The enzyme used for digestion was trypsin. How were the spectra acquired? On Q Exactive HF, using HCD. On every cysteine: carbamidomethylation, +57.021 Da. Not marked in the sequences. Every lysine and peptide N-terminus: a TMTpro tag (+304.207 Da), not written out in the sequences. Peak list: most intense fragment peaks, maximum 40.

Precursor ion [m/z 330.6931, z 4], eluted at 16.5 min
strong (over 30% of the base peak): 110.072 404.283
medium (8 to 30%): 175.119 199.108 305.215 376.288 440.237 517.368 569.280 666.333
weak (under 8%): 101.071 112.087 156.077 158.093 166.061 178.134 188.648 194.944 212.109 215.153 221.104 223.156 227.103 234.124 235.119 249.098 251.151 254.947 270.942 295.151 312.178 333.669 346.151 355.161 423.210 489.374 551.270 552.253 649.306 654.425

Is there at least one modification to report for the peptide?
No reportable modification.

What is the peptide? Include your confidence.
{"VLHPEQHR": "99%"}

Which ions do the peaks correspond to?
Imm-Q (101.07), Imm-H (110.07), Imm-R-NH3 (112.09), y1-NH3 (158.09), y1 (175.12), internal PE-CO (199.11), y3-NH3++ (212.11), internal LH-CO (223.16), internal PE (227.10), internal HP (235.12), internal LH (251.15), y2-NH3 (295.15), cleaved tag (305.22), y2 (312.18), y5++ (333.67), internal PEQ (355.16), a1 (376.29), b1 (404.28), y3-NH3 (423.21), y3 (440.24), a2 (489.37), b2 (517.37), y4-H2O (551.27), y4-NH3 (552.25), y4 (569.28), y5-NH3 (649.31), b3 (654.43), y5 (666.33)

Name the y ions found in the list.
y1, y2, y3, y4 and y5.